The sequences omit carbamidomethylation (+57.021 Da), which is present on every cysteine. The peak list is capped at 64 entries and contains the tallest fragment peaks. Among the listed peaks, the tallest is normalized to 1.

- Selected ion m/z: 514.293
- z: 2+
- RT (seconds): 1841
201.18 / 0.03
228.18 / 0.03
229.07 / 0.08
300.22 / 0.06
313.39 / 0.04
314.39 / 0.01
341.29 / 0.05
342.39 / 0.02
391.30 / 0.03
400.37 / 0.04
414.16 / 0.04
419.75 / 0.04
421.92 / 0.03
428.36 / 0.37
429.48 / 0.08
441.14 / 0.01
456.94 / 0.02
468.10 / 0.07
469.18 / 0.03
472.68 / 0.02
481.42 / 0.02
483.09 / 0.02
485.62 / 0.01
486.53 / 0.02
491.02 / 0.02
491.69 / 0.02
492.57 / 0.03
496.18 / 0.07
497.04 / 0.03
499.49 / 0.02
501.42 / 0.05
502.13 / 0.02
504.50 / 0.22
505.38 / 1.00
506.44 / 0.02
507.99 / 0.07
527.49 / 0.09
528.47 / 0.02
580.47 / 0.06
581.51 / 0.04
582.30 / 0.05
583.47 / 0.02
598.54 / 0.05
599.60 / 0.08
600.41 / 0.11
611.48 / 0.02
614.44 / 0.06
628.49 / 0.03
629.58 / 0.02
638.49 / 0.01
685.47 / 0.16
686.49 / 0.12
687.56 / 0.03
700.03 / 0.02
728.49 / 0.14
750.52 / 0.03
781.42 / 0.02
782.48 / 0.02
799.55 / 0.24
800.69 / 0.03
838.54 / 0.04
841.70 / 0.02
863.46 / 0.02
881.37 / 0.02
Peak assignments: 428.36 y4 | 527.49 y5 +V | 614.44 y6 +S | 728.49 y7 +N | 799.55 y8 +A | 229.07 b2 +DL | 300.22 b3 +A | 501.42 b5 +NS | 600.41 b6 +V | 582.30 b6-H2O | 505.38 precursor-H2O^2 | 429.48 y4 M+1 | 528.47 y5 M+1 | 800.69 y8 M+1
Peptide call: DLANSVPIAK
Match probability: 0.50
Close rivals: DLANSVPLAK (confidence 0.50)
The sequence fits with Ile and with Leu.
Precursor neutral mass: 1026.571 Da

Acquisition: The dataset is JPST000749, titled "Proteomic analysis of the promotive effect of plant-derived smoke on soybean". Sample conditions: organism: Glycine max (soybean). The peptides result from digestion with trypsin. The peptides were measured on LTQ Orbitrap. The fragment scans are low resolution (about ±0.5 m/z).